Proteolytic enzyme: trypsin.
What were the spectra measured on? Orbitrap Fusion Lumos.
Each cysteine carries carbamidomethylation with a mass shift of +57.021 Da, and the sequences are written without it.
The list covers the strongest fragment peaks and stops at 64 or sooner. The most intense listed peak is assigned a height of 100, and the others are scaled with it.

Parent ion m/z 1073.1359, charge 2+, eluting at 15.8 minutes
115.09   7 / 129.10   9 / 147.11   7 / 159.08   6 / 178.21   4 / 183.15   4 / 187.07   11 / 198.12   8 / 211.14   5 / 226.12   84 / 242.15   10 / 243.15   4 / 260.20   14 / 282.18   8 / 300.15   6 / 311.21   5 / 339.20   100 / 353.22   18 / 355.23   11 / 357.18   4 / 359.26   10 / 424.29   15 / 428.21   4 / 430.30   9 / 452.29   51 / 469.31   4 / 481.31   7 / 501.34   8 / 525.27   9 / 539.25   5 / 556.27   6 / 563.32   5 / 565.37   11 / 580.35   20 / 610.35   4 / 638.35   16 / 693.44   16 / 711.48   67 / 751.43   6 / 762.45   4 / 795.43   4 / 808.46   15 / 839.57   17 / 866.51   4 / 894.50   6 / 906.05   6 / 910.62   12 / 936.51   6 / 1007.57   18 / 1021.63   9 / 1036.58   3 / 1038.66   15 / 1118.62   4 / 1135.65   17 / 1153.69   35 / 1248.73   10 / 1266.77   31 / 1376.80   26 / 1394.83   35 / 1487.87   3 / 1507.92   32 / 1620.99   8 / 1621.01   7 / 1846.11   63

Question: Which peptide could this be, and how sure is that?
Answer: DAIPQLIQLDQAKPLAAVLK
Match confidence: 0.99

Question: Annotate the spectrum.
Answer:
IPQ internal: 339.20
PQ internal: 226.12
y7: 711.48
y17: 1846.11
IPQL internal: 452.29
y11: 1153.69
y13: 1394.83
y14: 1507.92
y12: 1266.77
PQLIQ internal: 580.35
PLAA internal: 353.22
y8: 839.57
b6: 638.35
y10: 1038.66
y2: 260.20
PLAAVL internal: 565.37
b2: 187.07
QLI internal: 355.23
y3: 359.26
QL internal: 242.15
y4: 430.30
y10-NH3: 1021.63
y1-H2O: 129.10
b5: 525.27
PQ-CO internal: 198.12
AIP internal: 282.18
y5: 501.34
y15: 1621.01
y1: 147.11
b3: 300.15
b7: 751.43
a2: 159.08
IP internal: 211.14
LDQA internal: 428.21
IP-CO internal: 183.15
a6: 610.35
QLD internal: 357.18
y16-NH3++: 866.51

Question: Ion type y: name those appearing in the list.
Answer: y1, y2, y3, y4, y5, y7, y8, y10, y11, y12, y13, y14, y15 and y17.